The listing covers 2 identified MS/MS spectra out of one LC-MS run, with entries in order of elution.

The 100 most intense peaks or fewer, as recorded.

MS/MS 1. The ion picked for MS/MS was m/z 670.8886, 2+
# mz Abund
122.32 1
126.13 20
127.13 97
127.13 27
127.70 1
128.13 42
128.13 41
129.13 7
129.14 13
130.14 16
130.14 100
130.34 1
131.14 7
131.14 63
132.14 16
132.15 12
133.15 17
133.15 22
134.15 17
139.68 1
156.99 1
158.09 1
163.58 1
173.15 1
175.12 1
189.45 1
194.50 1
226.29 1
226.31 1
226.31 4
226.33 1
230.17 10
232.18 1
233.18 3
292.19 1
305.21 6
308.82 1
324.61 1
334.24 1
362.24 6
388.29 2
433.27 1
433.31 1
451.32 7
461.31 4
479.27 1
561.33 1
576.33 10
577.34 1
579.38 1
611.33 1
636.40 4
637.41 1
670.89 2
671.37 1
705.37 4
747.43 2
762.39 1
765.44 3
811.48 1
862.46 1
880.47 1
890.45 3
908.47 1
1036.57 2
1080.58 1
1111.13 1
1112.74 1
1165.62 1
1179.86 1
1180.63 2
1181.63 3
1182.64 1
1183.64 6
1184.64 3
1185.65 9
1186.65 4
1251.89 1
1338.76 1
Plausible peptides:
1. (tmtpro)-GVDEGQK(tmtpro) (0.90)
Modifications: a TMTpro tag on the N-terminus and a TMTpro tag on K7
Calculated monoisotopic mass: 1339.7593 Da
Bonds covered: 6 of 6
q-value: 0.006
Protein's organism: Rattus norvegicus
Precursor neutral mass: 1339.763 Da
Peak assignments: 130.14 [reporter]; 127.13 [reporter]; 131.14 [reporter]; 128.13 [reporter]; 128.13 [reporter]; 127.13 [reporter]; 133.15 [reporter]; 126.13 [reporter]; 134.15 [reporter]; 133.15 [reporter]; 132.14 [reporter]; 130.14 [reporter]; 129.14 [reporter]; 132.15 [reporter]; 576.33 [b(3)]; 129.13 [reporter]; 131.14 [reporter]; 451.32 [y(1)]; 362.24 [b(1)]; 305.21 [tag ion]; 636.40 [y(3)]; 461.31 [b(2)]; 705.37 [b(4)]; 765.44 [y(4)]; 890.45 [b(6)]; 670.89 [precursor 2+]; 747.43 [y(4)-H2O]; 762.39 [b(5)]; 637.41 [y(3) isotope]; 579.38 [y(2)]; 862.46 [y(5)-H2O]; 577.34 [b(3) isotope]; 880.47 [y(5)]; 334.24 [a(1)]; 433.31 [a(2)]

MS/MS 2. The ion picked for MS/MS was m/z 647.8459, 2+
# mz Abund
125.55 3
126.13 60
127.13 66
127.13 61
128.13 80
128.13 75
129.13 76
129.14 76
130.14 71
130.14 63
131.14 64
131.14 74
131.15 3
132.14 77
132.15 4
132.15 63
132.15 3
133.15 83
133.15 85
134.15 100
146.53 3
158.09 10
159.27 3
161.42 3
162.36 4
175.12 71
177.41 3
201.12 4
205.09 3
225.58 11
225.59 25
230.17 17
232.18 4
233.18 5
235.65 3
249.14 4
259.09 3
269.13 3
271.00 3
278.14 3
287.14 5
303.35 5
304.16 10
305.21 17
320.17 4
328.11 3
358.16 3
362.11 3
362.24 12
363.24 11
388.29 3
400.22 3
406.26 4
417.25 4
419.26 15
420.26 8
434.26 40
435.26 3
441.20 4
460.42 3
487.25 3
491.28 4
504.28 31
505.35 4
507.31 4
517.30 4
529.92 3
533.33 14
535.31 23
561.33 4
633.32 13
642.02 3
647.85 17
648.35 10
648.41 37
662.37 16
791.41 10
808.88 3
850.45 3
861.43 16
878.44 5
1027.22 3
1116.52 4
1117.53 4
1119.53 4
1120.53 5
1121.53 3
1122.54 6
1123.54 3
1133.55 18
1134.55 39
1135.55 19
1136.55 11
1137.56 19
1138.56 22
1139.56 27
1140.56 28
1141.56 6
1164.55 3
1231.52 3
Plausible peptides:
1. (tmtpro)-EVEESLER (0.95)
Modifications: a TMTpro tag on the N-terminus
Calculated monoisotopic mass: 1293.6737 Da
Bonds covered: 7 of 7
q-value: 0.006
Protein's organism: Rattus norvegicus
Precursor neutral mass: 1293.677 Da
Peak assignments: 134.15 [reporter]; 133.15 [reporter]; 133.15 [reporter]; 128.13 [reporter]; 132.14 [reporter]; 129.13 [reporter]; 129.14 [reporter]; 128.13 [reporter]; 131.14 [reporter]; 130.14 [reporter]; 175.12 [y(1)]; 127.13 [reporter]; 131.14 [reporter]; 130.14 [reporter]; 132.15 [reporter]; 127.13 [reporter]; 126.13 [reporter]; 434.26 [b(1)]; 504.28 [y(4)]; 647.85 [precursor 2+]; 305.21 [tag ion]; 662.37 [b(3)]; 861.43 [y(7)]; 533.33 [b(2)]; 633.32 [y(5)]; 158.09 [y(1)-NH3]; 791.41 [b(4)]; 304.16 [y(2)]; 648.35 [precursor 2+ isotope]; 878.44 [b(5)]; 287.14 [y(2)-NH3]; 417.25 [y(3)]; 132.15 [reporter]; 406.26 [a(1)]; 358.16 [internal VEE]; 850.45 [a(5)]; 487.25 [y(4)-NH3]; 400.22 [y(3)-NH3]; 435.26 [b(1) isotope]; 131.15 [reporter]; 132.15 [reporter]

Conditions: Sample: Rattus norvegicus. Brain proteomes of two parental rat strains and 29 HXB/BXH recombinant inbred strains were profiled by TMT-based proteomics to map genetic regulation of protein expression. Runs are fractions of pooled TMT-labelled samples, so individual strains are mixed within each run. Sample details: material: whole brain. Protease: trypsin. MS/MS on Orbitrap Fusion, fragmentation by HCD.